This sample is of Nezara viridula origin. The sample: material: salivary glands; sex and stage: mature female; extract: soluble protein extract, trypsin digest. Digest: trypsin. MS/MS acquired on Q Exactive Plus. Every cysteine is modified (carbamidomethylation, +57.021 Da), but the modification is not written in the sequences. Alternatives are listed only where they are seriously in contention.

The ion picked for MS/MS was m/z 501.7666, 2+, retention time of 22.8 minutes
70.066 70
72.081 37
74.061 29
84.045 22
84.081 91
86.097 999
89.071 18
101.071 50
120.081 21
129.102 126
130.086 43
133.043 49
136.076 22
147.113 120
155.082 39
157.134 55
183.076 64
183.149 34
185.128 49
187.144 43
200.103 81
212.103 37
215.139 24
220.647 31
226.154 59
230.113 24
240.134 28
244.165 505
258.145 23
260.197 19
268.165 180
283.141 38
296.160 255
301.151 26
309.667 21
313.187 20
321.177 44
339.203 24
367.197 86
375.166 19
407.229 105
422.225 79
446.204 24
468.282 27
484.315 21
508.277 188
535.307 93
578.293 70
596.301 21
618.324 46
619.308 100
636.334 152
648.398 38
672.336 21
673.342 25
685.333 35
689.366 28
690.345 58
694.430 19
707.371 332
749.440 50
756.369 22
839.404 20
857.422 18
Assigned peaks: 70.066 = P immonium, 74.061 = T immonium, 84.045 = a1, 84.081 = K-NH3 immonium, 86.097 = L/I immonium, 101.071 = Q immonium, 129.102 = y1-H2O, 130.086 = y1-NH3, 136.076 = Y immonium, 147.113 = y1, 155.082 = a2, 157.134 = int(AI-CO), 183.076 = b2, 185.128 = int(AI), 200.103 = int(AQ), 212.103 = int(QT-H2O), 226.154 = y2-H2O, 230.113 = int(QT), 244.165 = y2, 268.165 = a3, 283.141 = int(AQT-H2O), 296.160 = b3, 301.151 = int(AQT), 309.667 = y5-H2O²⁺, 313.187 = int(IAQ), 339.203 = a4, 367.197 = b4, 407.229 = y3, 508.277 = y4, 578.293 = b6-H2O, 596.301 = b6, 618.324 = y5-H2O, 619.308 = y5-NH3, 636.334 = y5, 689.366 = y6-H2O, 690.345 = y6-NH3, 707.371 = y6
Top hit: (pyro)-QAIAQTYPK
Match probability: 99%
Molecular formula: C46H71N11O14
Neutral mass: 1001.519 Da
Residues the ladder does not order: Q1-A2